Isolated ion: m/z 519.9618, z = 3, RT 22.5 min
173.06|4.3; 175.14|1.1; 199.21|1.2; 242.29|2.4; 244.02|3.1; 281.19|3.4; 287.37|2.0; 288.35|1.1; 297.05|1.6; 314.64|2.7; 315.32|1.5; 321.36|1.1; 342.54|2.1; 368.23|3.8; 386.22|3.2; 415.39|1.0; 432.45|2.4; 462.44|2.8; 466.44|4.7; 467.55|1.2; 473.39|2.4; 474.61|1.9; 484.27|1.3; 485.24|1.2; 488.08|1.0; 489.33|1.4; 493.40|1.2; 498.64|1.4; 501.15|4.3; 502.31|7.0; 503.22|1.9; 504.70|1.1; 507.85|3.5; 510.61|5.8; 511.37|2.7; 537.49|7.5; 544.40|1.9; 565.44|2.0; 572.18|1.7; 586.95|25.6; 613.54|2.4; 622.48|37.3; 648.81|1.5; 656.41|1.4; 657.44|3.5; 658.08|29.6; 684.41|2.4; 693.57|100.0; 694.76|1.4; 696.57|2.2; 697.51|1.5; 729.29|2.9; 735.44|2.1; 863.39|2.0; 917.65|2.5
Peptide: TAAAAVRPTASSSVLR
Est. probability: 99%
Cleavages seen: 7 of 15
Neutral mass: 1556.864 Da
Order not shown by the fragments: T1-A2, P8-S11, S12-R16
Fragment annotation:
ion	m/z
y5++	281.19
y9	917.65
y10++	537.49
y11++	586.95
y12++	622.48
y13++	658.08
y14++	693.57
b2	173.06
b3	244.02
b5	386.22
b5-H2O	368.23

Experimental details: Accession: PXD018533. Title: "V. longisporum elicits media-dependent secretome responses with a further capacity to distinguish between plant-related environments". The biological source of the sample is Verticillium longisporum. Cleavage enzyme: trypsin. Precursors were fragmented using CID; instrument: LTQ Orbitrap Velos. Expect fragment mass errors of up to 0.5 m/z.